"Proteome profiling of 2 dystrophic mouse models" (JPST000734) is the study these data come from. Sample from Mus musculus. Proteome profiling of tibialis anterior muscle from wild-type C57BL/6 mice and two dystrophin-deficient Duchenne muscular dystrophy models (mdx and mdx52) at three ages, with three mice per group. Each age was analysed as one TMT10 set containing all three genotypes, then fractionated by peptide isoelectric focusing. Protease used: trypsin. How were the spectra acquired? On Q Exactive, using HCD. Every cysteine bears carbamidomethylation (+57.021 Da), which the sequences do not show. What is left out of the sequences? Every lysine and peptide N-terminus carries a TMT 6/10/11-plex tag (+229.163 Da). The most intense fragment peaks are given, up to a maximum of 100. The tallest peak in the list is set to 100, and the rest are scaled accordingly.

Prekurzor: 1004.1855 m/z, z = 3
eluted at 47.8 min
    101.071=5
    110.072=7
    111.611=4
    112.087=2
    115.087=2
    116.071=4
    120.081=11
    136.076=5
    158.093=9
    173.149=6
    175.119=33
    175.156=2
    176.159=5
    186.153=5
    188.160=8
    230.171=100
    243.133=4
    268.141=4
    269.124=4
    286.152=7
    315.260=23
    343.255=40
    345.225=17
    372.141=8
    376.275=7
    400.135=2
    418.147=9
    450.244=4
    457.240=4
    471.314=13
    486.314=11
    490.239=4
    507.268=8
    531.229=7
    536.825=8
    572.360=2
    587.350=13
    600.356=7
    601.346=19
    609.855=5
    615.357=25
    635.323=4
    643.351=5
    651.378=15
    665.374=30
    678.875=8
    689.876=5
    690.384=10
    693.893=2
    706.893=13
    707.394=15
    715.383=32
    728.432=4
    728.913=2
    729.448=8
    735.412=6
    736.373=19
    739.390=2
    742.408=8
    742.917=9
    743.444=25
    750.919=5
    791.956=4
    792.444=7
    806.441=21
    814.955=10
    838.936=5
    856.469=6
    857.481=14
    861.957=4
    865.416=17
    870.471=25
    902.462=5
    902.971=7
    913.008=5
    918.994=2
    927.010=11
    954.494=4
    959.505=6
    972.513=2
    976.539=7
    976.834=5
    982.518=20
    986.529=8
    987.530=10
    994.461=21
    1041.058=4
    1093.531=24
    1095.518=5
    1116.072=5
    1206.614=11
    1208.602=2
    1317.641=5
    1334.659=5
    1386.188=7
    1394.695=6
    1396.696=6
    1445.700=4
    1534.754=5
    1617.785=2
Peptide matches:
  LQEDKEQM[+15.9949]AQ[+0.9840]QLVEETQGFQR (45%)
  LQEDKEQM[+15.9949]AQQLVEETQGFQR as its M+1 isotope (40%)
Deamidation and a 13C precursor both add about 1 Da.
From protein: Plectin (Plec, Q9QXS1)
Residues: 2491-2511
Organism: Mus musculus
Fragment annotation (best match): 101.071 immonium Q; 112.087 immonium R-NH3; 120.081 immonium F; 158.093 y1-NH3; 175.119 y1; 230.171 tag ion; 286.152 y2-NH3; 315.260 a1; 343.255 b1; 450.244 y3; 471.314 b2; 490.239 y4-NH3; 507.268 y4; 536.825 b5^2+; 572.360 a3; 600.356 b3; 601.346 b6^2+; 635.323 y5; 665.374 b7^2+; 715.383 b4; 736.373 y6; 838.936 b10^2+; 865.416 y7; 902.971 b11^2+; 959.505 b12^2+; 994.461 y8; 1093.531 y9; 1206.614 y10; 1317.641 y11-NH3; 1445.700 y12-H2O; 1534.754 y13; 1617.785 y14-CH4SO